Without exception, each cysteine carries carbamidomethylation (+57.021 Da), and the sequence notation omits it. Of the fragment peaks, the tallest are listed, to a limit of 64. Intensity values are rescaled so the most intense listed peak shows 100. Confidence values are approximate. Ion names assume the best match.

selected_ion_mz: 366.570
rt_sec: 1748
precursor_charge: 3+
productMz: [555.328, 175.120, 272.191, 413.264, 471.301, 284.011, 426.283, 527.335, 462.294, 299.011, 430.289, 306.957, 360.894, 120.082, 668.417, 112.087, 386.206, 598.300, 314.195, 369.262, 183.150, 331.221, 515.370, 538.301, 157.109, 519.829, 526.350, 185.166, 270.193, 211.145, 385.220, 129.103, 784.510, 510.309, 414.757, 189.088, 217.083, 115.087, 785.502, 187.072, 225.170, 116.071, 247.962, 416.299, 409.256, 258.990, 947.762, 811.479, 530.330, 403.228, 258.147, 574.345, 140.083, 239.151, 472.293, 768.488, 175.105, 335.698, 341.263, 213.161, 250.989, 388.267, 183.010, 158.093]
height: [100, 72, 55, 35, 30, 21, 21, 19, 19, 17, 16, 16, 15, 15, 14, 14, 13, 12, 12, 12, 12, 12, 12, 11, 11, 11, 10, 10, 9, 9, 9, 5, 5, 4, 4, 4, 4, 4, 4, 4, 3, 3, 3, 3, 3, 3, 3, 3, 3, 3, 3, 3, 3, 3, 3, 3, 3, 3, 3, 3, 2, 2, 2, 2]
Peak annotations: y1 +R 175.120 | y2 +R 331.221 | y3 +V 430.289 | y4 2+ +I 272.191 | y7 2+ +VGE 414.757 | y8 2+ +L 471.301 | b2 +RL 270.193 | b3 +V 369.262 | b4 +G 426.283 | b5 +E 555.328 | b6 +I 668.417 | b8 2+ +VR 462.294 | y1-H2O 157.109 | y1-NH3 158.093 | y2-NH3 314.195 | y3-NH3 413.264 | y4-NH3 526.350 | y7-NH3 811.479 | b4-NH3 409.256 | b5-NH3 538.301 | a3 341.263 | a5 527.335 | prec-NH3 3+ 360.894 | LV-CO internal 185.166 | GE internal 187.072 | LV internal 213.161 | Imm-R-NH3 112.087
Putative peptide: RLVGEIVRR
Assignment confidence: almost certain
Modified residues: none; Monoisotopic mass: 1096.6829 Da; Bond coverage: 8 of 8; Taxon: Homo sapiens; Precursor neutral mass: 1096.688 Da; Stretches of unproven order: none

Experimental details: The sample originates from Homo sapiens. The digesting enzyme was trypsin. How were the ions fragmented? By HCD.